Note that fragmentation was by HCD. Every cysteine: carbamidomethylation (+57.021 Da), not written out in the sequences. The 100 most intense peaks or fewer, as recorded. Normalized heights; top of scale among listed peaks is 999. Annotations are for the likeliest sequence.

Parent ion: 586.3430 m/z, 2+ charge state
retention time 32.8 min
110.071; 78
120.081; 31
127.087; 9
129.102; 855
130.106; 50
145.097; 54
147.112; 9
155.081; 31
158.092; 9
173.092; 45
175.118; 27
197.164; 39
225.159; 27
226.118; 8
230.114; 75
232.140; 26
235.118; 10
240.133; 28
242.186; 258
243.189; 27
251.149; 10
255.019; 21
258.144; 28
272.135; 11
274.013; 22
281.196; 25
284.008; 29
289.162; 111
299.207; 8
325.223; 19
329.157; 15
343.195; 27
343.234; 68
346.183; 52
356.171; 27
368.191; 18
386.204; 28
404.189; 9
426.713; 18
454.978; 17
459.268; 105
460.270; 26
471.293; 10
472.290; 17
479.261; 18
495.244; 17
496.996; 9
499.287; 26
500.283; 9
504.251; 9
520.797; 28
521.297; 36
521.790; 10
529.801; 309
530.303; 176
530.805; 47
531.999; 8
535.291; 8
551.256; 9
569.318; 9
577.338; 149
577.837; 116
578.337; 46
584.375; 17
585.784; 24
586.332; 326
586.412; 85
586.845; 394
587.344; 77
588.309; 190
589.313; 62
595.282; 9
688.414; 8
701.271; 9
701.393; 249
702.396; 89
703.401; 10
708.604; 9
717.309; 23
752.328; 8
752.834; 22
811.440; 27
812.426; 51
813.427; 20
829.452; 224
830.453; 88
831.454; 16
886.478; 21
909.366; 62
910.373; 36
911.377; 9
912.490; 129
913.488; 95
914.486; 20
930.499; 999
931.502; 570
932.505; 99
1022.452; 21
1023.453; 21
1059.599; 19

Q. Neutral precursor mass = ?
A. The calculation (m/z − 1.00728) × 2 returns 1170.671 Da.

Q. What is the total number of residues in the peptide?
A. The peptide has 10 residues.

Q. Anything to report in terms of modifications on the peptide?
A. Modifications to report: none.

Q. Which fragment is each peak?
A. 158.092 y1-NH3, 175.118 y1, 225.159 b2-NH3, 230.114 internal-TQ, 232.140 y2, 242.186 b2, 243.189 b2 isotope, 325.223 b3-H2O, 329.157 y3-NH3, 343.195 internal-TQL, 343.234 b3, 346.183 y3, 459.268 y4, 460.270 y4 isotope, 471.293 b4, 499.287 b9^2+, 520.797 y9-H2O^2+, 521.297 y9-H2O^2+ isotope, 529.801 y9^2+, 530.303 y9^2+ isotope, 530.805 y9^2+ 2nd isotope, 577.338 parent-H2O^2+, 577.837 parent-H2O^2+ isotope, 578.337 parent-H2O^2+ 2nd isotope, 584.375 b5, 588.309 y5, 589.313 y5 isotope, 701.393 y6, 702.396 y6 isotope, 703.401 y6 2nd isotope, 811.440 y7-H2O, 812.426 y7-NH3, 813.427 y7-NH3 isotope, 829.452 y7, 830.453 y7 isotope, 831.454 y7 2nd isotope, 912.490 y8-H2O, 913.488 y8-H2O isotope, 914.486 y8-H2O 2nd isotope, 930.499 y8, 931.502 y8 isotope, 932.505 y8 2nd isotope

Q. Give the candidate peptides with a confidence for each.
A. LKTQLEINGR
Estimated probability: 99%

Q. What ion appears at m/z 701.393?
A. The peak at m/z 701.393 comes from y6, that is, the last 6 residues (LEINGR), charge 1+.

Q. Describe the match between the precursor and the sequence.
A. The m/z calculates to 586.3433, so the error is -0.5 ppm.

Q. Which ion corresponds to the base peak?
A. The ion y8 gives the peak at m/z 930.499; it corresponds to the last 8 residues (TQLEINGR), charge 1+.